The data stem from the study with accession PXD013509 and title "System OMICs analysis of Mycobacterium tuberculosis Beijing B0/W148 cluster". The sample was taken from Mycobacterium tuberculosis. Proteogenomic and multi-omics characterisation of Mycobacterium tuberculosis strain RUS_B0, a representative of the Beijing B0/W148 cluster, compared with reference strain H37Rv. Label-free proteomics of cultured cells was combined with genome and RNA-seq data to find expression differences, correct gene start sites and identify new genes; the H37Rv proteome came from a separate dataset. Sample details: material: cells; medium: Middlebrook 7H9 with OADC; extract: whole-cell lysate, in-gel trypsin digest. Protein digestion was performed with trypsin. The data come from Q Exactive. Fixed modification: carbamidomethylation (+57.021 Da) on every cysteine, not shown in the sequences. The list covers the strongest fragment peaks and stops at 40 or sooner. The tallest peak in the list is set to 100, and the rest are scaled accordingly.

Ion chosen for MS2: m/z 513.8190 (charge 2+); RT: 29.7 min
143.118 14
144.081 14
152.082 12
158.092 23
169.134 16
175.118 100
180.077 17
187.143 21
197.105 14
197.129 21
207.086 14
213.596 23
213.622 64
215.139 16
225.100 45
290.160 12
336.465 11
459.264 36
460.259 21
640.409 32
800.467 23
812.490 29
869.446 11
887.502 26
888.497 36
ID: LTATPVAVVR
Confidence: fairly high
Formula: C46H83N13O13
Theoretical neutral mass: 1025.6233 Da
Bond coverage: 3 of 9
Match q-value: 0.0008
Stretches of unproven order: L1-T2, A3-T4, P5-V9
Assignments: 175.12 y1; 640.41 y6; 812.49 y8; 215.14 b2; 158.09 y1-NH3; 197.13 b2-H2O; 187.14 a2